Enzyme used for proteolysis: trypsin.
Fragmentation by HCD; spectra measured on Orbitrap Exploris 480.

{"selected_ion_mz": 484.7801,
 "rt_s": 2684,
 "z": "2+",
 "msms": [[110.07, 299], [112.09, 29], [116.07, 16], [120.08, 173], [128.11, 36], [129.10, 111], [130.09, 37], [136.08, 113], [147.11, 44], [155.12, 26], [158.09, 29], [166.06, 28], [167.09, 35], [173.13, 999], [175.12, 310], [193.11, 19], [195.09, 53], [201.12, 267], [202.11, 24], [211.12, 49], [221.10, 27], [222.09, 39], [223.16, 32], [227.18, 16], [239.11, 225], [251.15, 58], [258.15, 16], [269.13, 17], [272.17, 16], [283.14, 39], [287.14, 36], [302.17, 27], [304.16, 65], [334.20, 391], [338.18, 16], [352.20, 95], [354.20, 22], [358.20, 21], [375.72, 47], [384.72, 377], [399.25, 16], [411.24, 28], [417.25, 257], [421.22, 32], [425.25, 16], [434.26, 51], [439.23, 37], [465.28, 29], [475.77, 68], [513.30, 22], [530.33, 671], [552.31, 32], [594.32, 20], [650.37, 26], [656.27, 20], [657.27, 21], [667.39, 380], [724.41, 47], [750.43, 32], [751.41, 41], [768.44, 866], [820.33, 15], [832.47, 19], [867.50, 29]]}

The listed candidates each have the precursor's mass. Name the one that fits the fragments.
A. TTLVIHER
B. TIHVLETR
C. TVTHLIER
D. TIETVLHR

(C)
Matched b and y ions per candidate: 4 for A, 4 for B, 14 for C and 3 for D.

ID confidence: 0.99
Annotated peaks:
mz,ion
175.12,y1
304.16,y2
417.25,y3
530.33,y4
667.39,y5
334.20,y5 2+
768.44,y6
384.72,y6 2+
867.50,y7
434.26,y7 2+
201.12,b2
302.17,b3
439.23,b4
552.31,b5
158.09,y1-NH3
287.14,y2-NH3
513.30,y4-NH3
650.37,y5-NH3
750.43,y6-H2O
751.41,y6-NH3
375.72,y6-H2O 2+
425.25,y7-H2O 2+
421.22,b4-H2O
173.13,a2
411.24,a4
475.77,precursor-H2O 2+
211.12,internal TH-CO
221.10,internal TH-H2O
223.16,internal HL-CO
227.18,internal LI
239.11,internal TH
251.15,internal HL
338.18,internal VTH
352.20,internal THL
465.28,internal THLI
110.07,imm(H)
112.09,imm(R-NH3)